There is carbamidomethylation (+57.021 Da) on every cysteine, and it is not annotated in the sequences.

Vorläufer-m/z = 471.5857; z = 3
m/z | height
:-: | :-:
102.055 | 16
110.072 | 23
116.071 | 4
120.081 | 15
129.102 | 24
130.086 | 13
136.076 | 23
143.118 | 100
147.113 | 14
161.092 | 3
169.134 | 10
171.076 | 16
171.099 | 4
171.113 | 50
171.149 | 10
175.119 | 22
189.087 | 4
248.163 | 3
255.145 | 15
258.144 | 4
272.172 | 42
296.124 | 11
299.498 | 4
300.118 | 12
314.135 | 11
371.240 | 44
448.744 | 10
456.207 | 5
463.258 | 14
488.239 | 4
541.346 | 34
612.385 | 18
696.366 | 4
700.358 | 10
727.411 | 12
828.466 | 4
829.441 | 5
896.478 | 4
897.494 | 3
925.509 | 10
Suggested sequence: AVSTEPTDAAVVPR (secure, 99%)
Modified residues: none
Elemental formula: C60H101N17O22
Theoretical neutral mass: 1411.7307 Da
Cleavages seen: 10 of 13
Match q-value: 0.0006
Organism: Mus musculus
Precursor neutral mass: 1411.735 Da
Order not shown by the fragments: A1-V2, T4-E5, A10-V11
What each peak is: 175.119 = y1; 272.172 = y2; 371.240 = y3; 541.346 = y5; 612.385 = y6; 727.411 = y7; 828.466 = y8; 925.509 = y9; 463.258 = y9^2+; 171.113 = b2; 258.144 = b3; 488.239 = b5; 255.145 = y2-NH3; 143.118 = a2; 161.092 = int(ST-CO); 171.076 = int(ST-H2O); 189.087 = int(ST); 296.124 = int(PTD-H2O); 314.135 = int(PTD); 456.207 = int(PTDAA); 102.055 = imm(E)

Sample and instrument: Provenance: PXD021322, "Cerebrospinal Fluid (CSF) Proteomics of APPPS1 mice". Species: Mus musculus. Sample conditions: material: cerebrospinal fluid; time: adult. Proteolytic enzyme: trypsin. The measurements used Q Exactive as the mass spectrometer and HCD for fragmentation.